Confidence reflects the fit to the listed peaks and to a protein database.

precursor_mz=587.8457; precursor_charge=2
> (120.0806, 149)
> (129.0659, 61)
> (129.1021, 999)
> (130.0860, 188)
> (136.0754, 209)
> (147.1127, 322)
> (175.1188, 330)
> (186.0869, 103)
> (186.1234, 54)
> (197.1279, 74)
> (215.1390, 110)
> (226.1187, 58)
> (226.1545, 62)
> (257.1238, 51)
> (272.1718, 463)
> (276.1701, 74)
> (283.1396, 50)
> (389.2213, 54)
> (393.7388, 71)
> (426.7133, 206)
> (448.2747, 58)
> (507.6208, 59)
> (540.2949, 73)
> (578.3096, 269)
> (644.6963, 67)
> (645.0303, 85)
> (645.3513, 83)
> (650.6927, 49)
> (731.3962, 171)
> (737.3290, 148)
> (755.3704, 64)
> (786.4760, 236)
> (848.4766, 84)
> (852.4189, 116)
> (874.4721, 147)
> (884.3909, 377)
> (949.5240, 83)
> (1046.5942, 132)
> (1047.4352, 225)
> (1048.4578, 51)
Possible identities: {"KPYPGAISTLK": "99%"}
PTMs: none
Formula: C55H91N13O15
Calculated mass: 1173.6758 Da
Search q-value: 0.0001
Peak assignments: 129.1021 (y1-H2O), 130.0860 (y1-NH3), 136.0754 (imm Y), 147.1127 (y1), 226.1187 (int PGA), 226.1545 (b2), 389.2213 (b3), 393.7388 (y8++), 448.2747 (y4), 786.4760 (y8), 949.5240 (y9), 1046.5942 (y10)

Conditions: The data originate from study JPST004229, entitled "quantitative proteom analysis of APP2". Source organism: Arabidopsis thaliana. The study examines how Rubisco large subunit (RbcL) in Arabidopsis is processed at its N-terminus by chloroplast aminopeptidases (MetAP1C, AMPP2) and the acetyltransferase GNAT7. It asks how disrupting this pathway affects Rubisco assembly, stimulation and stability. This dataset is a quantitative proteome analysis related to AMPP2. The digesting enzyme was trypsin. The peptide ions were fragmented by HCD; the mass spectrometer was Orbitrap Exploris 480.